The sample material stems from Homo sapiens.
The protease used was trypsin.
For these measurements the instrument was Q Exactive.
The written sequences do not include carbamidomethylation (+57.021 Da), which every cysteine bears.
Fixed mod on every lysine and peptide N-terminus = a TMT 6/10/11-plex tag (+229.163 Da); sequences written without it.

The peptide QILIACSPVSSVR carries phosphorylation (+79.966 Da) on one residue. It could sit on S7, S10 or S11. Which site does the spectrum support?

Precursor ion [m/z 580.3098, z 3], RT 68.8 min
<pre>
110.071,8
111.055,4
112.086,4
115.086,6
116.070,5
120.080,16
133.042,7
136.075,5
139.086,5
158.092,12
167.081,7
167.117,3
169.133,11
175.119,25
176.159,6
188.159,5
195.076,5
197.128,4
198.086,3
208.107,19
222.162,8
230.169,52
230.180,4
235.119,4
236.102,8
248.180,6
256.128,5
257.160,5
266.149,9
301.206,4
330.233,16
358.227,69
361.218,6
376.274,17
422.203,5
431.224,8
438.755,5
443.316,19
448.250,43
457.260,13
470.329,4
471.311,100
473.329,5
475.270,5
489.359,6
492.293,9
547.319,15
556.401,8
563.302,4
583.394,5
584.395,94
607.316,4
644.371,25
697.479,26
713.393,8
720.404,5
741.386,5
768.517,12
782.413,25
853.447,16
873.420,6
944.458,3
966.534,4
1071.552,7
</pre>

Result: site S7, QILIACS(+79.97)PVSSVR. When tested against y4 at 448.250, y5 at 547.319 and y6 at 644.371, the placement at S7 holds and the placement at S10 does not. y4 at 448.250, y5 at 547.319 and y6 at 644.371 can be matched with the modification on S7, but not with it on S11.

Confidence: confident
Explained peaks: 471.311 [b2] | 584.395 [b3] | 358.227 [b1] | 230.169 [cleaved tag] | 448.250 [y4] | 697.479 [b4] | 175.119 [y1] | 644.371 [y6] | 443.316 [a2] | 330.233 [a1] | 547.319 [y5] | 158.092 [y1-17] | 768.517 [b5] | 169.133 [internal PV-28] | 556.401 [a3] | 713.393 [y7-98] | 431.224 [y4-17] | 133.042 [imm(C(cam))] | 361.218 [y3] | 873.420 [y8-98] | 257.160 [y2-17] | 112.086 [imm(R-17)] | 197.128 [internal PV] | 944.458 [y9-98]